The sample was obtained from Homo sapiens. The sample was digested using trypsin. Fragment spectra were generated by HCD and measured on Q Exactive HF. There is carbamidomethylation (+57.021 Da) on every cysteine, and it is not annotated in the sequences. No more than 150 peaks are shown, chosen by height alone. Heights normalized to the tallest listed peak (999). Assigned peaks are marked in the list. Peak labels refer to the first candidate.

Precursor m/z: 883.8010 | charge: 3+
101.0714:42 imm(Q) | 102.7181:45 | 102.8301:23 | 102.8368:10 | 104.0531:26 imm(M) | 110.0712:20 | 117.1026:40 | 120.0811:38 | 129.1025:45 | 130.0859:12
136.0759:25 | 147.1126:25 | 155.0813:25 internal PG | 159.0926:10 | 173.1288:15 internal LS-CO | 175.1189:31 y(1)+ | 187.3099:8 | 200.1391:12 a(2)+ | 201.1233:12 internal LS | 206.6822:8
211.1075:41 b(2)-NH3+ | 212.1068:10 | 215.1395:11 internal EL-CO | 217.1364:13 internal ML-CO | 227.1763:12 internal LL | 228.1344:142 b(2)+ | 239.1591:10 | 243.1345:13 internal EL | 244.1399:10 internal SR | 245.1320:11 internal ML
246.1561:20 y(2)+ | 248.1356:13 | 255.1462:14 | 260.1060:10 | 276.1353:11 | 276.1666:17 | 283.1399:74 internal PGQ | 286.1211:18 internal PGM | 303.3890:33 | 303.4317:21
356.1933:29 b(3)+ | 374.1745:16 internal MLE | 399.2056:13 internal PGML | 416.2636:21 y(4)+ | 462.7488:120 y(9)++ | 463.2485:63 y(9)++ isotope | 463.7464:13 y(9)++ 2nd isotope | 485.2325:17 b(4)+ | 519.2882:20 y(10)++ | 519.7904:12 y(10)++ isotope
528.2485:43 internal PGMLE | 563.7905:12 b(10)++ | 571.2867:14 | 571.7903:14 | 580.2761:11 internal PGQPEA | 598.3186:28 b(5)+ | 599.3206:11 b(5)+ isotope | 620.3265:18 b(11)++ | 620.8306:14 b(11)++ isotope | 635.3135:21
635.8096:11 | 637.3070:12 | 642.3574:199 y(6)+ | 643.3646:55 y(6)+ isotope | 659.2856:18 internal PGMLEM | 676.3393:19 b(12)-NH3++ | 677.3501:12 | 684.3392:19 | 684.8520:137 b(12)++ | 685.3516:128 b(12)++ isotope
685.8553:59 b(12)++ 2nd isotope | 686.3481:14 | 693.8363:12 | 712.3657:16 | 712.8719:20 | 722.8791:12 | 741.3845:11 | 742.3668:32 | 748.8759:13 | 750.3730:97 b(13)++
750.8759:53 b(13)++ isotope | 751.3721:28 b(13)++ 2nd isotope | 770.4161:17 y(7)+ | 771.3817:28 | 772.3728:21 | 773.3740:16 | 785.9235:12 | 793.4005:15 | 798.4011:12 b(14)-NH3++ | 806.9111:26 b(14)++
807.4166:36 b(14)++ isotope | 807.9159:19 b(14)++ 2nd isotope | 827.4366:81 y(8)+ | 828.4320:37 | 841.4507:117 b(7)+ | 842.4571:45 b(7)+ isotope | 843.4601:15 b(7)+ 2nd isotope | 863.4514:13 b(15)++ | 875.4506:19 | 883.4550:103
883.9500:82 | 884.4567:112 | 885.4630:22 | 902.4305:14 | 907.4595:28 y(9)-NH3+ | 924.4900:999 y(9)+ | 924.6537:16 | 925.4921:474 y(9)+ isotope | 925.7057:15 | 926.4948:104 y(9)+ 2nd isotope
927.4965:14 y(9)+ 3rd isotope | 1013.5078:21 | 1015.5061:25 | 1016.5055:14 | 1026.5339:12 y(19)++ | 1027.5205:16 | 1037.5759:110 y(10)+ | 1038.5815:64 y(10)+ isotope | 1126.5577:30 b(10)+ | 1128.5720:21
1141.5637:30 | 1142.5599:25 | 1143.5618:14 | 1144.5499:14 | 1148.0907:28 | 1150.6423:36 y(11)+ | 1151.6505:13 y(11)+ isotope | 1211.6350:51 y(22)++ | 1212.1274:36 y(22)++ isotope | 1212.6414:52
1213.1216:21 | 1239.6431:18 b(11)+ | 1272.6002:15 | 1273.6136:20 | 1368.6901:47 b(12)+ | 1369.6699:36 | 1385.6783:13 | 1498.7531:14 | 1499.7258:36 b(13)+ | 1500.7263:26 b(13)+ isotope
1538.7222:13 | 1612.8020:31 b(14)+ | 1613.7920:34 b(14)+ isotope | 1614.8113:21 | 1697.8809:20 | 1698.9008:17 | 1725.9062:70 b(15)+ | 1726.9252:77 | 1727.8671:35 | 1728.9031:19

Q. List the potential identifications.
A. VQQELSRPGMLEMLLPGQPEAVAR
P(correct): 99%

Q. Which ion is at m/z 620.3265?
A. m/z 620.3265 is assigned as b(11)++, that is, the first 11 residues (VQQELSRPGML), charge 2+.